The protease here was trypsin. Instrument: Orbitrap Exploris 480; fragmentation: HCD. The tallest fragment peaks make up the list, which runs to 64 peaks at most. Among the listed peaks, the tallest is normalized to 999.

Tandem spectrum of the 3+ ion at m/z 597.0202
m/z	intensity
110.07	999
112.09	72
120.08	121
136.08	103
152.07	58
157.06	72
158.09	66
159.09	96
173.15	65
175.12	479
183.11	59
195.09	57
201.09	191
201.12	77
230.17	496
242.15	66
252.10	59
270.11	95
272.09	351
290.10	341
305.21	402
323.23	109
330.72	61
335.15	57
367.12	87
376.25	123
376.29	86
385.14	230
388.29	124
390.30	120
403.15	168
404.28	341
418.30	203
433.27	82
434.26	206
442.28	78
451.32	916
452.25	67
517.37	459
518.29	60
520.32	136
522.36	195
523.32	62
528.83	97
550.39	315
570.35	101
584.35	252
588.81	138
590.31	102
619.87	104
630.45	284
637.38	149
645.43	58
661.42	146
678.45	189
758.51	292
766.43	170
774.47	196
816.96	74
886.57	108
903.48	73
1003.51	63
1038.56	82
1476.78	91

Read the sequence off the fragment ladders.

The precursor ion (m/z 597.0202, charge 3+) has a neutral mass of 1788.039 Da.

y ions: C-terminus first, starting mass water plus a proton (19.018):
y1 451.32: +432.30 = K(+304.21)
y2 522.36: +71.04 = A
y3 637.38: +115.02 = D
y4 766.43: +129.05 = E
y5 903.48: +137.05 = H
Remainder from the last y ion to MH+: 885.57 = an unresolved gap

b ladder, read from the N-terminal end, beginning with a proton (1.007):
b1 404.28: +403.27 = V with the terminal +304.21
b2 517.37: +113.09 = L/I
b3 630.45: +113.08 = L/I
b4 758.51: +128.06 = Q
b5 886.57: +128.06 = Q

The spectrum matches [+304.2071]-VLIQQHEDAK[+304.2071], whose calculated mass is 1788.039 Da. Caveat: nothing in these steps tells L from I.

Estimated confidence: confident
Fragment annotation: 110.07 H immonium, 305.21 intact tag, 376.29 a(1)+, 404.28 b(1)+, 451.32 y(1)+, 452.25 y(5)++, 517.37 b(2)+, 522.36 y(2)+, 630.45 b(3)+, 637.38 y(3)+, 758.51 b(4)+, 766.43 y(4)+, 886.57 b(5)+, 903.48 y(5)+